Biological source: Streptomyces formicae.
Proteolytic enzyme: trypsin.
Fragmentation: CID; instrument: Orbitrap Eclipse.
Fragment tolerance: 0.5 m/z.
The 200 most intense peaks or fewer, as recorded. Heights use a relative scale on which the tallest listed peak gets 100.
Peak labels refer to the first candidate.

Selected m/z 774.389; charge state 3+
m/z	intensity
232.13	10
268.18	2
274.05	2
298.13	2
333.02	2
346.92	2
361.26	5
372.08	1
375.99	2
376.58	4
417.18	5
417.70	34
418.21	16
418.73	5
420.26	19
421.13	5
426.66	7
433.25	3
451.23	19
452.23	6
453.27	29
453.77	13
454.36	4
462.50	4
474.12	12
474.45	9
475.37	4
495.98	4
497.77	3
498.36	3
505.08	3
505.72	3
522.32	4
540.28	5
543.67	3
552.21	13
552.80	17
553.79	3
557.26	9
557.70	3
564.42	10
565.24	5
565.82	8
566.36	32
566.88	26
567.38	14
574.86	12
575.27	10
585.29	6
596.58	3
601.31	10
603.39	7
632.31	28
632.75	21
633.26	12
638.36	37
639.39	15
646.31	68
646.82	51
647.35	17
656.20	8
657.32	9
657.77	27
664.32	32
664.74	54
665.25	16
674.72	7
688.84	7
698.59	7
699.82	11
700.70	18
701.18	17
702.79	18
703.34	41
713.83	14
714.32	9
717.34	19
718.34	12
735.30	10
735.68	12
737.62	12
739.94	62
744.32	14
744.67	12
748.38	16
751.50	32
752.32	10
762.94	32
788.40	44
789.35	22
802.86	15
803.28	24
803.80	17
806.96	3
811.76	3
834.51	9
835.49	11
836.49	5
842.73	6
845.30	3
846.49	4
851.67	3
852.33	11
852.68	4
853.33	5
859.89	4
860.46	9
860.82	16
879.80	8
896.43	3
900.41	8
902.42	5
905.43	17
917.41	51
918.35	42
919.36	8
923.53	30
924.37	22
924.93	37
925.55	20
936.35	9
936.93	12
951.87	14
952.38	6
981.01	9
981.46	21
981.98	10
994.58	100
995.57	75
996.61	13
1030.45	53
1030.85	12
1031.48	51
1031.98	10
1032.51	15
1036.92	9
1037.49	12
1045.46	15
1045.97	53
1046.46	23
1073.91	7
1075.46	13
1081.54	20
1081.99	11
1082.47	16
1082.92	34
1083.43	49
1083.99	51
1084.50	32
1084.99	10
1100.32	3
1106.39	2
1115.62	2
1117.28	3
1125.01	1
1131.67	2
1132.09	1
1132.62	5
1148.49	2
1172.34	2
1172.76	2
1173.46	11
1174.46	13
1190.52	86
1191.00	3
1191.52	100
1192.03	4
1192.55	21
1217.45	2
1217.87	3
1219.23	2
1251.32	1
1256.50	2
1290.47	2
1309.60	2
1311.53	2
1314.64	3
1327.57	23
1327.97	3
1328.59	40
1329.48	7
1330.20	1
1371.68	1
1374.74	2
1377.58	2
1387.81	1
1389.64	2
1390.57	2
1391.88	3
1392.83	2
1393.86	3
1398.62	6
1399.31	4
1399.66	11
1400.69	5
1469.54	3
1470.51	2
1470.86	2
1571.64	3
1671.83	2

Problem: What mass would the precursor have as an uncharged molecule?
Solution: The expression (m/z − 1.00728) × 3 evaluates to 2320.145 Da.

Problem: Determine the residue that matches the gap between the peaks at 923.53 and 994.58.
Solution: Here the gap is 71.05, a match for alanine (A) with its residue mass of 71.04.

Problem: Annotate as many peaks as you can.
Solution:
232.13 → y(2) +GR
361.26 → y(3) +E
603.39 → y(5) +EL
717.34 → y(6) +N
788.40 → y(7) +A
917.41 → y(8) +E
1030.45 → y(9) +L
1190.52 → y(10) +C[Carbamidomethyl]
1327.57 → y(11) +H
664.74 → y(11)^2+
1398.62 → y(12) +A
699.82 → y(12)^2+
735.68 → y(13)^2+ +A
420.26 → b(1) +[TMTpro]-D
638.36 → b(3) +FA
751.50 → b(4) +L
923.53 → b(6) +TA
994.58 → b(7) +A
566.36 → b(8)^2+ +H
646.31 → b(9)^2+ +C[Carbamidomethyl]
703.34 → b(10)^2+ +L
802.86 → b(12)^2+ +EA
924.93 → b(14)^2+ +NE
981.46 → b(15)^2+ +L
1045.97 → b(16)^2+ +E
585.29 → y(5)-H2O
900.41 → y(8)-NH3
1309.60 → y(11)-H2O
834.51 → b(5)-H2O
421.13 → b(1) M+1
639.39 → b(3) M+1
752.32 → b(4) M+1
789.35 → y(7) M+1
995.57 → b(7) M+1

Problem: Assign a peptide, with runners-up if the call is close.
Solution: [TMTpro]-DFALTAAHC[Carbamidomethyl]LEANELEGR (99%)

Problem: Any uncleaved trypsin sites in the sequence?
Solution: None were missed.

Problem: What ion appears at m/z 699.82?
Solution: The peak at m/z 699.82 is the ion y(12)^2+, which here means the last 12 residues (AHCLEANELEGR), charge 2+.

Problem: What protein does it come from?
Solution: Peptidase S1 domain-containing protein (KY5_3010c, A0A291Q8Y9), residues 26 to 43.